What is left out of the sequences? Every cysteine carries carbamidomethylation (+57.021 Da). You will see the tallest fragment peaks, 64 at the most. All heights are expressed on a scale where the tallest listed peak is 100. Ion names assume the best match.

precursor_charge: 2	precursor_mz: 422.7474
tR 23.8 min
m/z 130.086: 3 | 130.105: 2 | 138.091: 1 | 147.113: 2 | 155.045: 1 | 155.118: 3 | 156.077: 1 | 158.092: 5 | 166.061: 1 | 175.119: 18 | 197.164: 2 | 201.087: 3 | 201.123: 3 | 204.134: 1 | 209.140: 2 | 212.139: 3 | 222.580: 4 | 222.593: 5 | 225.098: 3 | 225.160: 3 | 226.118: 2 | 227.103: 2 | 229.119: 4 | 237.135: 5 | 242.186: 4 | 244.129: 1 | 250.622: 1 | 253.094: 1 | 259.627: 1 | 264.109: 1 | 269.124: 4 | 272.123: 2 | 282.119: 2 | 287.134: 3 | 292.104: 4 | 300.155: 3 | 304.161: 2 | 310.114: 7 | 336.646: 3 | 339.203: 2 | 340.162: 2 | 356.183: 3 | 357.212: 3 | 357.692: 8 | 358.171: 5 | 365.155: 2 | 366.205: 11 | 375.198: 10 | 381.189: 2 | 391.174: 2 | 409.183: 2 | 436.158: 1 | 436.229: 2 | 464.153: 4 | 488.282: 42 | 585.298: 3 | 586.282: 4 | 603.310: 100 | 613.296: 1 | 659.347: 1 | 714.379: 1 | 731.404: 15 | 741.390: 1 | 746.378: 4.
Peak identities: 175.119 y1, 304.161 y2, 375.198 y3, 488.282 y4, 603.310 y5, 731.404 y6, 366.205 y6++, 242.186 b2, 357.212 b3, 158.092 y1-NH3, 287.134 y2-NH3, 358.171 y3-NH3, 585.298 y5-H2O, 586.282 y5-NH3, 714.379 y6-NH3, 357.692 y6-NH3++, 225.160 b2-NH3, 339.203 b3-H2O, 201.087 internal AE, 201.123 internal DL-CO, 229.119 internal DL, 244.129 internal KD, 300.155 internal DLA
Assignment: LKDLAER 65% / LKDIAER 30%
Measured neutral mass: 843.480 Da

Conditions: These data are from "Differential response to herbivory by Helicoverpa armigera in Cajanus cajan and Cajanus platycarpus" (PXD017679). The material is from Cajanus cajan. Conditions of this sample: material: leaf. Proteins were digested with trypsin. MS/MS acquired on Q Exactive HF.